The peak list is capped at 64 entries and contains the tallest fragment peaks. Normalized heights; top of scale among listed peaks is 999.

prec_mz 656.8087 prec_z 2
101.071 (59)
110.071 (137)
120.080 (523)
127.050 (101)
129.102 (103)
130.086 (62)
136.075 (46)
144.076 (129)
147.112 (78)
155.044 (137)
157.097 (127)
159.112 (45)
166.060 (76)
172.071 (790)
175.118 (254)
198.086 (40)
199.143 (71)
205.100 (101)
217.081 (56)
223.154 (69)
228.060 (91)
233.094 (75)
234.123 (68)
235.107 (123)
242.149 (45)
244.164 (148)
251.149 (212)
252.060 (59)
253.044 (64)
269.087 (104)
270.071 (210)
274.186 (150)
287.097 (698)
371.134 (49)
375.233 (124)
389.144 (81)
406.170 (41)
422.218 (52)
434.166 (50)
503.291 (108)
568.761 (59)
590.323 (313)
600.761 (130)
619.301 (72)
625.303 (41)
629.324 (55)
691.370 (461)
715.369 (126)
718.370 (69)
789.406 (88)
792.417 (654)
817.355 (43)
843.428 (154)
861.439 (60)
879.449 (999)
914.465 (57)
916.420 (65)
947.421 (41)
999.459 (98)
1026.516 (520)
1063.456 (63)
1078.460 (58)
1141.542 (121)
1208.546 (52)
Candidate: NGDFRWFENK - leaning; NGDRFWFENK - doubtful
These differ by one swap of neighbours.
Fragment matches for the first candidate:
147.112 → y1
879.449 → y6
1026.516 → y7
1141.542 → y8
172.071 → b2
287.097 → b3
434.166 → b4
129.102 → y1-H2O
130.086 → y1-NH3
861.439 → y6-H2O
155.044 → b2-NH3
269.087 → b3-H2O
270.071 → b3-NH3
144.076 → a2
406.170 → a4
619.301 → internal-RWFE
120.080 → immonium F

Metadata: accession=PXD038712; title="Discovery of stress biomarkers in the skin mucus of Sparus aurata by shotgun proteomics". The sample was obtained from Sparus aurata. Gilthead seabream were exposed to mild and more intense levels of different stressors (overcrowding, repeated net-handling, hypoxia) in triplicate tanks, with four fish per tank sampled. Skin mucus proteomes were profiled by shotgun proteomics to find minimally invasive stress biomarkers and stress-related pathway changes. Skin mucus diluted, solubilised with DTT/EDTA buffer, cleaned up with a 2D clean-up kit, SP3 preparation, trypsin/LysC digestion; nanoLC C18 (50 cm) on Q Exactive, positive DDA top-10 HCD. Conditions of this sample: material: skin mucus; treatment: hypoxia. The proteins underwent trypsin digestion. Spectra from Q Exactive.